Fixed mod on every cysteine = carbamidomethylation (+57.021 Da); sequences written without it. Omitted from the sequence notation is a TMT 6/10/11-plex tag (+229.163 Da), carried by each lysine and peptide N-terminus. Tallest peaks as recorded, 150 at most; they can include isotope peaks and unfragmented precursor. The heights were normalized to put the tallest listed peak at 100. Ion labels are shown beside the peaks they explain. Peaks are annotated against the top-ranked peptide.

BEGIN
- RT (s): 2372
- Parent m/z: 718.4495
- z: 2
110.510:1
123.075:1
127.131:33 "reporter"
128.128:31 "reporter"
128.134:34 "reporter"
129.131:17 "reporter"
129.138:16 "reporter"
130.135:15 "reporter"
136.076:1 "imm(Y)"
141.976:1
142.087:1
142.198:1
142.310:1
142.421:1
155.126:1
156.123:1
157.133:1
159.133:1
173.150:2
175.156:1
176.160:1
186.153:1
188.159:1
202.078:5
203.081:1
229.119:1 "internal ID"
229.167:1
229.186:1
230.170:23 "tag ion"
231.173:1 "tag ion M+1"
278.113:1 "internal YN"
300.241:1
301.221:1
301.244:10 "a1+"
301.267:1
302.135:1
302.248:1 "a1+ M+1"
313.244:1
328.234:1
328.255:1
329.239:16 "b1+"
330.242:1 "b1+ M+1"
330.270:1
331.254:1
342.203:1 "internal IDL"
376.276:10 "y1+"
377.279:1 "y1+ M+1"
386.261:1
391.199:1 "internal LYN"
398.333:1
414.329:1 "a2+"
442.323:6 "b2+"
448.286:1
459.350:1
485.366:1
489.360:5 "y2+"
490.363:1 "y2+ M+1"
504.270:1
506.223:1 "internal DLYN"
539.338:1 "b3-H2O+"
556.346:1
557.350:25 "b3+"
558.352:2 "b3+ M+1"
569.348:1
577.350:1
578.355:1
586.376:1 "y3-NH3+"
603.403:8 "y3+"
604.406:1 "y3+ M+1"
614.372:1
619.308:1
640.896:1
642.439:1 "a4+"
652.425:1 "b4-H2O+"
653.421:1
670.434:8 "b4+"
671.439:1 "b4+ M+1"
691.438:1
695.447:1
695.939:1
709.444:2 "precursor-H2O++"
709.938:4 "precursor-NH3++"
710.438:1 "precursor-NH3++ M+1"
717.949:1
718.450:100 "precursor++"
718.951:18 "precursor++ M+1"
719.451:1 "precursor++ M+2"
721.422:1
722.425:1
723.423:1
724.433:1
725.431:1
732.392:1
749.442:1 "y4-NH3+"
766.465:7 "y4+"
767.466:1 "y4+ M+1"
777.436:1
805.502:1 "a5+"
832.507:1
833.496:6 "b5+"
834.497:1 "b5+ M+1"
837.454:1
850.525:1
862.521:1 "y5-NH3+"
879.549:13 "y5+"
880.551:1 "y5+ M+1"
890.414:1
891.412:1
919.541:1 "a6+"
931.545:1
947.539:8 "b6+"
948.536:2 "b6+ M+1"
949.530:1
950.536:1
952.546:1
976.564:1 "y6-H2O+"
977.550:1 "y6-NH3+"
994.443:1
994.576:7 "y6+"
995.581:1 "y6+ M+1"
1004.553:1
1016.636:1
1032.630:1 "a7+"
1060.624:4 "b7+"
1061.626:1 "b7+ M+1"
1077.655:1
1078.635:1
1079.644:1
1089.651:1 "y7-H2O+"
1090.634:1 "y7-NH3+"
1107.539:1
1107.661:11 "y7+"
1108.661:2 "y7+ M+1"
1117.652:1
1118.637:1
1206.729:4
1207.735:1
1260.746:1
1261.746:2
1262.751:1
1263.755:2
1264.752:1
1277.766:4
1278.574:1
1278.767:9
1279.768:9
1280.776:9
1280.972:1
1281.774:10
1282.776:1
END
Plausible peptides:
- VIDLYNLK [very high, 99%]
Chemical formula: C62[13C]8H116N12[15N]2O17
Bonds covered: 7 of 7
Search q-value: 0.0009
Neutral mass: 1434.884 Da
Residues the ladder does not order: none

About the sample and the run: Biological source: Chryseobacterium sp. P567. Cells lysed in 8 M urea/1% SDS with sonication, BCA quantified, reduced, alkylated, digested; peptides TMT-labelled, pooled, fractionated by high-pH C18 UPLC; fractions analysed on Orbitrap Exploris 480. Sample details: strain: WX1; material: cells; time: 24 h; medium: doxycycline degradation medium. Protease: trypsin. Instrument = Orbitrap Exploris 480; fragmentation = HCD.